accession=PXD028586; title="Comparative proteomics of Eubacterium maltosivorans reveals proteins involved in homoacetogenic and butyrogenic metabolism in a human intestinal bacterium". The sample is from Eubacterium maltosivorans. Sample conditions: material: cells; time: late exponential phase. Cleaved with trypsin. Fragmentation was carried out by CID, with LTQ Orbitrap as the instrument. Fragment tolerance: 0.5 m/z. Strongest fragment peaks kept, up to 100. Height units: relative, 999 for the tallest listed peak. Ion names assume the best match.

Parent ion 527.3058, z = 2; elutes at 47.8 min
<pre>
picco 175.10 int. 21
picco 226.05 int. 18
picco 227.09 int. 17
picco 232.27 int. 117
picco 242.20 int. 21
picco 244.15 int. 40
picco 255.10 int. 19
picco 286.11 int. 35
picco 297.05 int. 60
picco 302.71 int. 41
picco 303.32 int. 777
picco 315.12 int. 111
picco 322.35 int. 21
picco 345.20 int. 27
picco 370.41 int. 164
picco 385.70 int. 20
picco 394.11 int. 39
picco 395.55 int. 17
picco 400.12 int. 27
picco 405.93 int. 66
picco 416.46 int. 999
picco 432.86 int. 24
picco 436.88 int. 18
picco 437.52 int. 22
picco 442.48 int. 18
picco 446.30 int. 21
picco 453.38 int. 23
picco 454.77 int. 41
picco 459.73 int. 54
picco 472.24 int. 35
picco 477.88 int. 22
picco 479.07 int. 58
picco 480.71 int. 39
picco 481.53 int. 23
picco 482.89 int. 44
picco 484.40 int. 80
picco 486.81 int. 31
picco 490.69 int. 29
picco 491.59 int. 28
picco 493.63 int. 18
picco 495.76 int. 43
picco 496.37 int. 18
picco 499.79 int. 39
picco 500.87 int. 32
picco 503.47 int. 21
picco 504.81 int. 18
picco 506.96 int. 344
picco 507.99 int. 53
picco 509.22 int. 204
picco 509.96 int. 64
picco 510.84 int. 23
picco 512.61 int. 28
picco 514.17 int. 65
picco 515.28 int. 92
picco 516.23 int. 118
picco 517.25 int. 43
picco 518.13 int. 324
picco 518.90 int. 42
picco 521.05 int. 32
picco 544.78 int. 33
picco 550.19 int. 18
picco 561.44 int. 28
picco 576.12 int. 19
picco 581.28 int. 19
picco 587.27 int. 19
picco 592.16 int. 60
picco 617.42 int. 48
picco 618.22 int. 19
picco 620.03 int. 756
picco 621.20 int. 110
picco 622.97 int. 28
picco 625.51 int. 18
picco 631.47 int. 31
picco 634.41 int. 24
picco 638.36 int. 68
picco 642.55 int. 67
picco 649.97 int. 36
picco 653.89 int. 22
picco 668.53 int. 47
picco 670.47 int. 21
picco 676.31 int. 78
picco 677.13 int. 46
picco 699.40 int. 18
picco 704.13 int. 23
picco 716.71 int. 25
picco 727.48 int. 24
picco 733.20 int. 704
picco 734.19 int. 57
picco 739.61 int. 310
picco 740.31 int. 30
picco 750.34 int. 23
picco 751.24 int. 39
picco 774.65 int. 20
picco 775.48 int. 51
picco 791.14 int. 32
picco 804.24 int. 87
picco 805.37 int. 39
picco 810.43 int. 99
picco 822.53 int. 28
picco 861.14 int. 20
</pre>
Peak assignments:
- y1, 175.10
- y2, 232.27
- b2, 244.15
- y3, 303.32
- b3, 315.12
- y7(2+), 370.41
- y4, 416.46
- parent-18(2+), 518.13
- b6, 638.36
- y6, 642.55
- y7, 739.61
- y8, 810.43
- b8, 822.53
Best match: ENAPLIIAGR
Assignment confidence: near certain
Alternatives: none close
Error: -0.8 ppm; Matched intensity: 38%; Backbone bonds with an ion: 7 of 9; Source protein: Pyruvate:ferredoxin oxidoreductase (nifJ, A0A4P9C5U9); Stretches of unproven order: E1-N2